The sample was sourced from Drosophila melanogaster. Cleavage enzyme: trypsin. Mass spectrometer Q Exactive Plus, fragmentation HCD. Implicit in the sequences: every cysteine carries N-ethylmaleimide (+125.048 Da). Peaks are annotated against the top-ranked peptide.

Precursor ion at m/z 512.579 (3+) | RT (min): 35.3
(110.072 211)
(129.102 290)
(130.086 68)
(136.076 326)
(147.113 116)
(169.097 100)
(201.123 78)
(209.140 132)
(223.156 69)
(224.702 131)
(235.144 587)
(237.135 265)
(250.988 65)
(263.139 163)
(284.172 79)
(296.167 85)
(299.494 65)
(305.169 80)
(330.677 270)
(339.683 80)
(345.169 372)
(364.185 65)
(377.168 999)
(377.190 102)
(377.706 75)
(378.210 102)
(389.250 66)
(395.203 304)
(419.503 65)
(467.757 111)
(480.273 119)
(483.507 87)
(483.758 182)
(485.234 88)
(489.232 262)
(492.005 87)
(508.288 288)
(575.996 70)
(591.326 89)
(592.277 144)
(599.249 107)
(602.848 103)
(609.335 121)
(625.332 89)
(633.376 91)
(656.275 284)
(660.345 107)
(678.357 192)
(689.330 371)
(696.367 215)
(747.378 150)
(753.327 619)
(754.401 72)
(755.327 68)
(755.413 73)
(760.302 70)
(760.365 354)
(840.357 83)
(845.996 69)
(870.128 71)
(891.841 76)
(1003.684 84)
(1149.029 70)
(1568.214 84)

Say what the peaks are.
y(1) +K	147.113
y(5)	599.249
y(6) +G	656.275
y(7) +P	753.327
y(7)++	377.168
y(8) +S	840.357
b(2) +HV	237.135
b(4) +SA	395.203
b(5) +I	508.288
b(6) +T	609.335
b(6)++	305.169
b(7) +S	696.367
y(1)-H2O	129.102
y(1)-NH3	130.086
y(6)-CH4SO	592.277
y(7)-CH4SO	689.330
y(7)-CH4SO++	345.169
b(4)-H2O	377.190
b(6)-H2O	591.326
b(7)-H2O	678.357
b(7)-H2O++	339.683
a(2)	209.140
immonium H	110.072

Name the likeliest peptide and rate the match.
* HVSAITSSPGGM[Oxidation]M[Oxidation]TK (99%)

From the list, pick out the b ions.
b2, b4, b5, b6 and b7.

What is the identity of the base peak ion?
m/z 377.168 is y(7)++: the last 7 residues (PGGMMTK), charge 2+.

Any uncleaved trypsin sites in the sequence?
Count: 0.